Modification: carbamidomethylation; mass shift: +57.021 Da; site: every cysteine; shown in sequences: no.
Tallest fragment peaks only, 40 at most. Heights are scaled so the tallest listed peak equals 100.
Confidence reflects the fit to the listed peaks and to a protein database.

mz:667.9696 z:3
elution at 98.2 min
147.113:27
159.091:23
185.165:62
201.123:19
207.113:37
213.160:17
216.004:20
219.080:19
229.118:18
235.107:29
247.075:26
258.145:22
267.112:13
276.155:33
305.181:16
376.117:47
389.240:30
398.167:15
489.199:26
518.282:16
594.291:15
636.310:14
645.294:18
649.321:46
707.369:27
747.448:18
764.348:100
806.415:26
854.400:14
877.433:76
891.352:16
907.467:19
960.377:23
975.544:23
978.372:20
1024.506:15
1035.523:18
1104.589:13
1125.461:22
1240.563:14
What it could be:
1. AKGDWSMDSFIDMEIEK 0.99
Mods: none | Elemental formula: C87H132N20O30S2 | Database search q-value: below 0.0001 | Organism: Streptococcus mutans | Order not fixed by the main ion series: A1-S6, M7-S9
Ions assigned:
| m/z | ion |
|---|---|
| 147.113 | y1 |
| 276.155 | y2 |
| 389.240 | y3 |
| 518.282 | y4 |
| 649.321 | y5 |
| 764.348 | y6 |
| 877.433 | y7 |
| 1024.506 | y8 |
| 645.294 | b6 |
| 1125.461 | b10 |
| 258.145 | y2-H2O |
| 960.377 | b9-H2O |
| 201.123 | ID-CO internal |
| 207.113 | SF-CO internal |
| 219.080 | SM internal |
| 229.118 | ID internal |
| 235.107 | SF internal |
| 247.075 | MD internal |
| 376.117 | DME internal |
| 489.199 | IDME internal |
| 159.091 | imm. W |

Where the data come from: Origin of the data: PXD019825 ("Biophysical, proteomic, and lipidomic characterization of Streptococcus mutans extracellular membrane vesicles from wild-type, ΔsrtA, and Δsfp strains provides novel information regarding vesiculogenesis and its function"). The sample was obtained from Streptococcus mutans serotype C. The sample: material: cytoplasmic membrane; medium: Terleckyj defined medium; genotype: wild type. The protease here was trypsin. Spectra from Q Exactive HF.